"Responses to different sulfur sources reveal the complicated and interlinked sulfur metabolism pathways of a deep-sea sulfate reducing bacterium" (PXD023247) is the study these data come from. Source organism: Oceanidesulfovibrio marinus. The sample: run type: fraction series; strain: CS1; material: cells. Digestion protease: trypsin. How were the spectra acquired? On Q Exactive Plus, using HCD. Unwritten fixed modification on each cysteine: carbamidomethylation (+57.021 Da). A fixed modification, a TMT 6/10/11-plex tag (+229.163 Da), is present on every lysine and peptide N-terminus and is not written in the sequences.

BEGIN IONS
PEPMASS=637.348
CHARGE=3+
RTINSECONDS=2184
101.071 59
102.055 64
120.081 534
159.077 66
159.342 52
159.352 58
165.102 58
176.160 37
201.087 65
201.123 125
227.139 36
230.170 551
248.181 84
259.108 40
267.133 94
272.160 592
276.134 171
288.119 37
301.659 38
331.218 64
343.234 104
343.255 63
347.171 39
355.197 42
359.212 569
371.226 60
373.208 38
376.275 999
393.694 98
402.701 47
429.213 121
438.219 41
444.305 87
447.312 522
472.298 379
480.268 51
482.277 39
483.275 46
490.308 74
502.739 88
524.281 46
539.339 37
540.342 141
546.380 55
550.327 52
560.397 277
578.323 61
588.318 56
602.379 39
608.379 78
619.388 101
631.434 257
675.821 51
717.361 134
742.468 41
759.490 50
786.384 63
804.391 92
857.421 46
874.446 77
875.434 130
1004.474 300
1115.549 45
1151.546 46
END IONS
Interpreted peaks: 376.275: y1, 447.312: y2, 560.397: y3, 631.434: y4, 759.490: y5, 588.318: b4, 717.361: b5, 804.391: b6, 875.434: b7, 1004.474: b8, 1151.546: b9, 742.468: y5-NH3, 786.384: b6-H2O, 857.421: b7-H2O, 159.077: int SA, 201.087: int AE, 276.134: int FQ, 288.119: int ESA, 347.171: int FQA, 101.071: imm Q, 102.055: imm E, 120.081: imm F, 230.170: tag ion
Peptide: AESAESAEFQALAK, very high, 98%
Modified residues: only the fixed ones; Cleavages seen: 10 of 13; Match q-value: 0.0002; Observed mass: 1909.022 Da; Residues whose order the peaks leave open: A1-A4